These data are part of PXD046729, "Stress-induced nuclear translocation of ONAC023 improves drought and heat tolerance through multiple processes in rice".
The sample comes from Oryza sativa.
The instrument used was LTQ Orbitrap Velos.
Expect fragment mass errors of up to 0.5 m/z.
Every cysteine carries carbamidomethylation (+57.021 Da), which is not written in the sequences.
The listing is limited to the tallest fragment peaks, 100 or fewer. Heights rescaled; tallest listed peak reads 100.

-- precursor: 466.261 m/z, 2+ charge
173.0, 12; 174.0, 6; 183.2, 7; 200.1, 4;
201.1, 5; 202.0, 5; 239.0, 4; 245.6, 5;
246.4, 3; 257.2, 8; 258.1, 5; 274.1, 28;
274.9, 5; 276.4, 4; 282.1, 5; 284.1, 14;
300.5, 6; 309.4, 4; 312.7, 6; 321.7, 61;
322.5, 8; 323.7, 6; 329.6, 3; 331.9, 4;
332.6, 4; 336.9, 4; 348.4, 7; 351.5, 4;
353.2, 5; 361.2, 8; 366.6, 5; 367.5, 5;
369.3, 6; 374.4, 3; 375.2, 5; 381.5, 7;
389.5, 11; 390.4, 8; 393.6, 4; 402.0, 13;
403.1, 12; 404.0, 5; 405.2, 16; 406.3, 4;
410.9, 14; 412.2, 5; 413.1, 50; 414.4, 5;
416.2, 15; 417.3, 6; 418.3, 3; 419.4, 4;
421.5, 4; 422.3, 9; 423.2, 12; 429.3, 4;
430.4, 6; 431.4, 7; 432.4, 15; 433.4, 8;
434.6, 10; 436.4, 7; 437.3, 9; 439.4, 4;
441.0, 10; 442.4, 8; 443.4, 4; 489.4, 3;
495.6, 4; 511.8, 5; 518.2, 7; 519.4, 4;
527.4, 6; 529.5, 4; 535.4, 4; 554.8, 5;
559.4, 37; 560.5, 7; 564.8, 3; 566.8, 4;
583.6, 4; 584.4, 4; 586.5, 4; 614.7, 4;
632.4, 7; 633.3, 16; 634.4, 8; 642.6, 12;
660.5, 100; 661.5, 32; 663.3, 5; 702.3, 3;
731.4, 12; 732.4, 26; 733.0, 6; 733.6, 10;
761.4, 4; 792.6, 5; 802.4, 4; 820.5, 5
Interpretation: EAAK(+42.01)TVTK(+42.01)
ID confidence: favoured, 80%
Peak identities: 173.0 = a2, 183.2 = b2-H2O, 321.7 = b6++ or y5-H2O++, 389.5 = y3, 402.0 = y7++, 442.4 = b4, 642.6 = b6 or y5-H2O, 660.5 = y5, 661.5 = y5 M+1, 731.4 = y6